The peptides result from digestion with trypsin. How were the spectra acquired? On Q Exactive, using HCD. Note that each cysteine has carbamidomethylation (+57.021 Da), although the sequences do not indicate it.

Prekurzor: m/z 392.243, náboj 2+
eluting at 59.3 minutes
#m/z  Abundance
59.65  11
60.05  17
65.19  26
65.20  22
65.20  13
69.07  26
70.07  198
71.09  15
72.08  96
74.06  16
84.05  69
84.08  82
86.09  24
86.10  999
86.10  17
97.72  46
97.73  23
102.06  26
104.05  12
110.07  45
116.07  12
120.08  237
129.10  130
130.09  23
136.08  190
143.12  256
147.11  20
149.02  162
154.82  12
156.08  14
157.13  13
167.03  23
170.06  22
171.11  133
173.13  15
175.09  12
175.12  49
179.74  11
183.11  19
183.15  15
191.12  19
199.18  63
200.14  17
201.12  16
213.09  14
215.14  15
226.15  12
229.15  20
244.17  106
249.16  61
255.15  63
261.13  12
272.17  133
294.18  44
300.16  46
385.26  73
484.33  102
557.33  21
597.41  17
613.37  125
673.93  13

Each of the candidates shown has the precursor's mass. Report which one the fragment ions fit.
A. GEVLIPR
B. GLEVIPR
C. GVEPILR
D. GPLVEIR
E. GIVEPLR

GLEVIPR, choice B. Matched fragment ions of the b and y series: 4 for A, 7 for B, 1 for C, 1 for D and 4 for E.

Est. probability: 0.95
Fragment matches:
| m/z | ion |
|---|---|
| 86.10 | immonium L/I |
| 143.12 | a2 |
| 70.07 | immonium P |
| 171.11 | b2 |
| 272.17 | y2 |
| 613.37 | y5 |
| 484.33 | y4 |
| 72.08 | immonium V |
| 385.26 | y3 |
| 84.05 | immonium E-H2O |
| 255.15 | y2-NH3 |
| 175.12 | y1 |
| 300.16 | b3 |
| 102.06 | immonium E |